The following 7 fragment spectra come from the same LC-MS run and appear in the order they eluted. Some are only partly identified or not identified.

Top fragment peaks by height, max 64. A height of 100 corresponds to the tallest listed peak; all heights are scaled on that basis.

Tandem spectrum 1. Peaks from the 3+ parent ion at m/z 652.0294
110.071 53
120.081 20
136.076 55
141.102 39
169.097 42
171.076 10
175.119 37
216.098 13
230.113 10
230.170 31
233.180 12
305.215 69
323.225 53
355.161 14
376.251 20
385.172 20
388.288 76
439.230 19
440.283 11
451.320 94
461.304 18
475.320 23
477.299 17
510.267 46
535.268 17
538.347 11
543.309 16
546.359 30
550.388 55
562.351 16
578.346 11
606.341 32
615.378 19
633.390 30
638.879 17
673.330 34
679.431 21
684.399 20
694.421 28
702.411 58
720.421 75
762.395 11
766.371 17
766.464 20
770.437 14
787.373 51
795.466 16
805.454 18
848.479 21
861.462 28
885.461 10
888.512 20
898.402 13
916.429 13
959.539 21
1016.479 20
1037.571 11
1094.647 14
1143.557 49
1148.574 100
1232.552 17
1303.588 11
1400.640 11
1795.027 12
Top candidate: (+304.21)-AVASSPAAN(+0.98)NSEVK(+304.21) - 0.50; or (+304.21)-AVASSPAANN(+0.98)SEVK(+304.21) - 0.40
Source protein: Calmodulin regulated spectrin-associated protein family, member 3 (Camsap3, A0A8I6AHT4)
Organism: Rattus norvegicus
Measured neutral mass: 1953.066 Da
Fragment annotation, assuming the first:
intact tag	305.215
int. PAAN(+0.98)	355.161
b1	376.251
y1	451.320
b2	475.320
b3	546.359
y2	550.388
b4-H2O	615.378
b4	633.390
y3	679.431
b5-H2O	702.411
b5	720.421
y4	766.464
b7	888.512

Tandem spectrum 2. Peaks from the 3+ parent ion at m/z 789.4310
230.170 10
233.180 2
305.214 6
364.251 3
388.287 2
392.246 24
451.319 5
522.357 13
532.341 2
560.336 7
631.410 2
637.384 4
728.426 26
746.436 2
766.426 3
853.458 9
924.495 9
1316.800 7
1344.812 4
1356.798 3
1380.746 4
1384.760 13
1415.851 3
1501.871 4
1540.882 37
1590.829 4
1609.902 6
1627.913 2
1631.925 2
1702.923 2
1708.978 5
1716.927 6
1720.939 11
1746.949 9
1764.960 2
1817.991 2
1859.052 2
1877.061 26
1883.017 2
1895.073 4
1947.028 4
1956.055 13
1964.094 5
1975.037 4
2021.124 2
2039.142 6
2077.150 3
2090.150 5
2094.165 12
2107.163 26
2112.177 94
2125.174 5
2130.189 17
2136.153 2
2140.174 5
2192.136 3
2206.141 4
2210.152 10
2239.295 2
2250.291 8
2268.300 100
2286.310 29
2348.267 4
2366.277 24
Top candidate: (+304.21)-SPAVS(+79.97)PSK(+304.21)ASEDAK(+304.21) - 0.85; or (+304.21)-SPAVSPS(+79.97)K(+304.21)ASEDAK(+304.21) - 0.10
These differ only in where the modification sits.
Modifications: a TMTpro tag on the N-terminus, phosphorylation on S5, a TMTpro tag on K8 and a TMTpro tag on K14
Source protein: Beta-adducin (Add2, Q05764)
Organism: Rattus norvegicus
Measured neutral mass: 2365.271 Da
Fragment annotation, assuming the first:
intact tag	305.214
a1	364.251
b1	392.246
y1	451.319
y2	522.357
a3	532.341
b3	560.336
y3	637.384
b5-H3PO4	728.426
y4	766.426
y5	853.458
y6	924.495
b8-H3PO4	1344.812
y7	1356.798
b9-H3PO4	1415.851
y9	1540.882
y10-H3PO4	1609.902
b11-H3PO4	1631.925
y11-H3PO4	1708.978
b12-H3PO4	1746.949
b13-H3PO4	1817.991
y13-H3PO4	1877.061
y13	1975.037
precursor	2366.277

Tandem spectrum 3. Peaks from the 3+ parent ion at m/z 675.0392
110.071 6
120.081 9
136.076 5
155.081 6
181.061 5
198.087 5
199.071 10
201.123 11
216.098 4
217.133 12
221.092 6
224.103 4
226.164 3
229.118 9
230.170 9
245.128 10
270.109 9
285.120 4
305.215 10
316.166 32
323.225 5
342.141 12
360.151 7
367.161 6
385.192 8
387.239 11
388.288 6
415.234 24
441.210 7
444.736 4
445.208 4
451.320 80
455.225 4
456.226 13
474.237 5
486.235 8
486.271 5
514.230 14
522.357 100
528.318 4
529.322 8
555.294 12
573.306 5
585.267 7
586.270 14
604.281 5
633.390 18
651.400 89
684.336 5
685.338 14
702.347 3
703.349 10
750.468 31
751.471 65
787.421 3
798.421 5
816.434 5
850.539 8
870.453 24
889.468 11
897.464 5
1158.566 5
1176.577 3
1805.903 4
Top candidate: ESAPFAVIGSNTVVEAK(+304.21) - 0.90
Modifications: a TMTpro tag on K17
Measured neutral mass: 2022.096 Da
Fragment annotation:
immonium F	120.081
int. NT-H2O	198.087
b2-H2O	199.071
int. TV	201.123
int. NT	216.098
int. PF-CO	217.133
y1 2+	226.164
int. VE	229.118
int. PF	245.128
b3-H2O	270.109
intact tag	305.215
int. APF	316.166
int. GSNT	360.151
b4-H2O	367.161
int. PFAV	415.234
y1	451.320
b5-H2O	514.230
y2	522.357
int. PFAVI	528.318
b6-H2O	585.267
y3-H2O	633.390
y3	651.400
b7-H2O	684.336
b7	702.347
y4	750.468

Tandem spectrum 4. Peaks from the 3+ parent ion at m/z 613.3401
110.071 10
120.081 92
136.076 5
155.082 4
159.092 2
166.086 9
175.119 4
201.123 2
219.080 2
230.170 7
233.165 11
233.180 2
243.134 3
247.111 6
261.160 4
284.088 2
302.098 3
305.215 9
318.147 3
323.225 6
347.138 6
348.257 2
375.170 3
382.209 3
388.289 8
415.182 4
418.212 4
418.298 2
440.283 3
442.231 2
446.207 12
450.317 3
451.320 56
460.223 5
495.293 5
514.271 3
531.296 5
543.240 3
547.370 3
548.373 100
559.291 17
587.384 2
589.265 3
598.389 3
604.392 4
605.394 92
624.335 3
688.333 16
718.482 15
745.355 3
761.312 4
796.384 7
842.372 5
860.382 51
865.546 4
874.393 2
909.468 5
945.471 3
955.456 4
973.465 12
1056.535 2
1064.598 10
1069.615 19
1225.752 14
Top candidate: VM(+15.99)AGALEGDIFIGPK(+304.21) - 0.50; or VM(+15.99)AGALEGDLFIGPK(+304.21) - 0.50
The sequence fits with Ile and with Leu.
Measured neutral mass: 1836.998 Da
Fragment annotation, assuming the first:
immonium F	120.081
int. GP	155.082
int. M(+15.99)A	219.080
int. IF-CO	233.165
int. LE	243.134
b2	247.111
int. IF	261.160
int. EGD-H2O	284.088
int. EGD	302.098
intact tag	305.215
b3	318.147
int. M(+15.99)AGA	347.138
b4	375.170
b5-CH4SO	382.209
int. LEGD	415.182
a5	418.212
b5	446.207
y1	451.320
b6-CH4SO	495.293
a6	531.296
y2	548.373
b6	559.291
y3-H2O	587.384
y3	605.394
b7-CH4SO	624.335
b7	688.333
y4	718.482
b8	745.355
b9-CH4SO	796.384
b9-H2O	842.372
b9	860.382
y5	865.546
b10-CH4SO	909.468
a10	945.471
b10-H2O	955.456
b10	973.465
b11-CH4SO	1056.535

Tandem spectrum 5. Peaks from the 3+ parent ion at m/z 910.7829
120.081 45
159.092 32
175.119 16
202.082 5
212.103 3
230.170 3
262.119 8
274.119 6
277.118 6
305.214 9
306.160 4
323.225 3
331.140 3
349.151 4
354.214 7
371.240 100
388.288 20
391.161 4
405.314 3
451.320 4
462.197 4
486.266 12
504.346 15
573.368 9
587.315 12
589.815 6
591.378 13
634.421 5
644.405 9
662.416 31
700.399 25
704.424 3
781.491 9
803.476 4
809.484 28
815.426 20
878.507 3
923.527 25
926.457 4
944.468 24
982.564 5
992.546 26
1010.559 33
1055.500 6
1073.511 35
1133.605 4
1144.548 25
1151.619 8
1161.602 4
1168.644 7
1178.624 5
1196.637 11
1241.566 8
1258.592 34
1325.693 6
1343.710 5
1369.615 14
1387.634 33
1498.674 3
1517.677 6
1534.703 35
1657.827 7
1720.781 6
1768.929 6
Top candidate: K(+304.21)ASAFNSWFENAEEDLTDPVR - 0.99
Modifications: a TMTpro tag on K1
Measured neutral mass: 2729.327 Da
Fragment annotation:
immonium F	120.081
immonium W	159.092
y1	175.119
int. NS	202.082
int. FN	262.119
int. SW	274.119
int. FE	277.118
intact tag	305.214
int. FNS-H2O	331.140
int. FNS	349.151
y3-NH3	354.214
y3	371.240
int. FEN	391.161
a1	405.314
int. FENA	462.197
y4	486.266
b2	504.346
b3-H2O	573.368
y5	587.315
b8-H2O 2+	589.815
b3	591.378
a4	634.421
b4-H2O	644.405
b4	662.416
y6	700.399
a5	781.491
b5	809.484
y7	815.426
b6	923.527
y8-H2O	926.457
y8	944.468
a7	982.564
b7-H2O	992.546
b7	1010.559
y9-H2O	1055.500
y9	1073.511
y10	1144.548
a8	1168.644
b8-H2O	1178.624
b8	1196.637
y11-NH3	1241.566
y11	1258.592
b9-H2O	1325.693
b9	1343.710
y12-H2O	1369.615
y12	1387.634
y13-NH3	1517.677
y13	1534.703
b12	1657.827
y14	1720.781

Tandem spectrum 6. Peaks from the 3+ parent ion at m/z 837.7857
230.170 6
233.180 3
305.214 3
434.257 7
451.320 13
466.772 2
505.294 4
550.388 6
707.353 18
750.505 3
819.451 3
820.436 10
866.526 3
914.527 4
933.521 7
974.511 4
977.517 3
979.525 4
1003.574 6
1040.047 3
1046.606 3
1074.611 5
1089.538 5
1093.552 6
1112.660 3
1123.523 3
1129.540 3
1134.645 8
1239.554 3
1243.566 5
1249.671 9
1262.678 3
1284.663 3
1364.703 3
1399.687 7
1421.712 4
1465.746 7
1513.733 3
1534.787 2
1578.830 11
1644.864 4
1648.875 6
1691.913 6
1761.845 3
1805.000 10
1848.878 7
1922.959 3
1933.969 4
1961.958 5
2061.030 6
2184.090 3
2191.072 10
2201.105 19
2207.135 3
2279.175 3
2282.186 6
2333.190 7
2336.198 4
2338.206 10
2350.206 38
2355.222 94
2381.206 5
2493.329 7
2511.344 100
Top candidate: (+304.21)-EASDIILTDDNFTSIVK(+304.21) plus a sodium ion in place of a proton (+21.982 Da), site not determined - 0.90
Measured neutral mass: 2510.335 Da
Fragment annotation:
intact tag	305.214
b1	434.257
y1	451.320
b2	505.294
y2	550.388
b4	707.353
y4	750.505
b5	820.436
b6	933.521
b7	1046.606
y7	1112.660
y8	1249.671
b9	1262.678
y9	1364.703
b10	1399.687
y10	1465.746
b11	1513.733
y11	1578.830
y12	1691.913
b13	1761.845
y13	1805.000
b14	1848.878
a15	1933.969
b15	1961.958
b16	2061.030
precursor	2511.344

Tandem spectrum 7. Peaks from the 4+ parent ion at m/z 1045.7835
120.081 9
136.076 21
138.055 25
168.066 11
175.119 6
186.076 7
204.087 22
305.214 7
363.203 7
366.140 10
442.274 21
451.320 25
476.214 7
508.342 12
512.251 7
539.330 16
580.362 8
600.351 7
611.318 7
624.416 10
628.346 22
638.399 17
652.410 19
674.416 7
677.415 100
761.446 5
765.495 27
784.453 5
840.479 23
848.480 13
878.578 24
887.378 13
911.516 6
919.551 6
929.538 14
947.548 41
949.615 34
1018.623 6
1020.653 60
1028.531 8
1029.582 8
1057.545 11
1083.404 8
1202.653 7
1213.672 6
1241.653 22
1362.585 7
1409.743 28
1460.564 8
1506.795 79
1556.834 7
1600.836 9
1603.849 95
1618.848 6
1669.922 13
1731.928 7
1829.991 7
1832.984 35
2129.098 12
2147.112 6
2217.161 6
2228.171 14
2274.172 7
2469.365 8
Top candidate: NPFGLVPVLENTQGHLITESVITC(+57.02)EYLDEAYPEK(+304.21) - 0.90
Modifications: carbamidomethylation on C24 and a TMTpro tag on K34
Source protein: Glutathione S-transferase omega-1 (Gsto1, Q9Z339)
Organism: Rattus norvegicus
Measured neutral mass: 4179.105 Da
Fragment annotation:
immonium F	120.081
immonium Y	136.076
intact tag	305.214
y1	451.320
b5-NH3	512.251
y2	580.362
a6	600.351
b6-NH3	611.318
b6	628.346
y3	677.415
y4	840.479
y5	911.516
b13	1409.743
b17	1829.991
b20-H2O	2129.098
b20	2147.112
b21-H2O	2228.171

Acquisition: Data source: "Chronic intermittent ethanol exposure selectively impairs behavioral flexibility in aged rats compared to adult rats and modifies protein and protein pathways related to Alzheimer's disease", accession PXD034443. Taxon: Rattus norvegicus. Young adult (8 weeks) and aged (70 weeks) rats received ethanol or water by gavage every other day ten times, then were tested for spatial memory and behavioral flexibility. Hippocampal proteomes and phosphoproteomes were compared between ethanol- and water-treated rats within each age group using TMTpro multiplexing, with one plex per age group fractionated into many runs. Conditions of this sample: material: hippocampus; time: young adult (8 weeks old at start); tmt mix: ethanol gavage and water gavage rats; fraction: 20. Cleaved with trypsin. The spectra were recorded on Q Exactive HF.